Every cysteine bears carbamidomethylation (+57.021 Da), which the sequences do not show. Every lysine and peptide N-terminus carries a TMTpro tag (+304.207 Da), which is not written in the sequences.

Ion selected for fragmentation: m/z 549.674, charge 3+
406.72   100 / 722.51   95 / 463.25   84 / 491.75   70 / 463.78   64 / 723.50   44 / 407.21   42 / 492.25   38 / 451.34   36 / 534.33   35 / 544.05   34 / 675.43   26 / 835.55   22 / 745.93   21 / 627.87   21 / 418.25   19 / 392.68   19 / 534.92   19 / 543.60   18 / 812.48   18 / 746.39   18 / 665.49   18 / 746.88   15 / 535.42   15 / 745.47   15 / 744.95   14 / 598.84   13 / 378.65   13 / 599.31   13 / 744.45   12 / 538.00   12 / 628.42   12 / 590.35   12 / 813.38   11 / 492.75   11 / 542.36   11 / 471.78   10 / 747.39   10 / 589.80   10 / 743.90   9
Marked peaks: 451.34 = y1 +K | 665.49 = y3 +LT | 722.51 = y4 +G | 835.55 = y5 +L | 675.43 = b3 +LEQ | 812.48 = b4 +H | 406.72 = b4 2+ | 463.25 = b5 2+ +L | 491.75 = b6 2+ +G | 598.84 = b8 2+ +LT | 418.25 = b1 or y5 2+ | 544.05 = p-H2O 3+ | 723.50 = y4 iso1 | 813.38 = b4 iso1
Peptide call: LEQHLGLTK [near certain, 99%]
Modified residues: only the fixed ones | Elemental formula: C62[13C]14H129N15[15N]4O20 | Intensity explained: 55% | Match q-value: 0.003 | Organism: Streptomyces formicae | Order taken from the database: L1-Q3, L7-T8

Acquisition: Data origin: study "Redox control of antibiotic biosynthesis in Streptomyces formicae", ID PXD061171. The biological material was derived from Streptomyces formicae. Recorded for this sample: material: whole-cell biomass; medium: SFM agar; time: 5 days growth. Cleaved with trypsin. Acquisition: CID on Orbitrap Eclipse. Fragment masses are of low resolution, good to about 0.5 m/z.